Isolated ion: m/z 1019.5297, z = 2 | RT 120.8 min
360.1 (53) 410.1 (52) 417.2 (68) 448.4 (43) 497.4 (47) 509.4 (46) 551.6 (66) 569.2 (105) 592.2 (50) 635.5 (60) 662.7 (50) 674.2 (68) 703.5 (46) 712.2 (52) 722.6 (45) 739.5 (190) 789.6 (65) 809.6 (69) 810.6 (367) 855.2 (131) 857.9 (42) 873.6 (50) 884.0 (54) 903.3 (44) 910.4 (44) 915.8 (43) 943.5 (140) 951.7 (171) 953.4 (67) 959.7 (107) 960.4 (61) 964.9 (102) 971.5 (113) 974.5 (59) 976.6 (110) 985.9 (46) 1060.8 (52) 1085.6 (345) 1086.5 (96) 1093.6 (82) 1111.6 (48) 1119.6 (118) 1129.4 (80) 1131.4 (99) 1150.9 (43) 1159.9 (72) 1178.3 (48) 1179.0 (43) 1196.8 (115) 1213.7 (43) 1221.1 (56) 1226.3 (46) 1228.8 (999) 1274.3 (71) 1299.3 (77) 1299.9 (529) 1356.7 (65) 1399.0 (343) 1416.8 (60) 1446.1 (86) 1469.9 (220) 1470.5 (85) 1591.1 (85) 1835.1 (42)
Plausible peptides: {"AEEPAAAVAPATGLDLGLDTR": 0.99}
Mods: none
Calculated monoisotopic mass: 2037.0378 Da
Precursor error: +3.4 ppm
Protein: Amphiphysin (AMPH, A0A3Q1MHL4)
Residues: 492-512
Neutral mass: 2037.045 Da
Stretches of unproven order: A1-E3, P4-A6, G13-L14, D15-R21
Ions assigned: 789.6: y7; 959.7: y9; 1060.8: y10; 1131.4: y11; 1228.8: y12; 1299.9: y13; 1399.0: y14; 1469.9: y15; 855.2: y18^2; 569.2: b6; 739.5: b8; 810.6: b9

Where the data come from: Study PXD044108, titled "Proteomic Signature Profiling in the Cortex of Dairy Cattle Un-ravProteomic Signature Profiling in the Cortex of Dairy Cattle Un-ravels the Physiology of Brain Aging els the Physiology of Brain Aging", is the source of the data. The sample comes from Bos taurus. Recorded for this sample: material: brain cortex; health: healthy; treatment: adult (7-12 years). Protease for the digest: trypsin. Which instrument and fragmentation? LTQ Orbitrap and CID. MS2 resolution: low (0.5 m/z tolerance).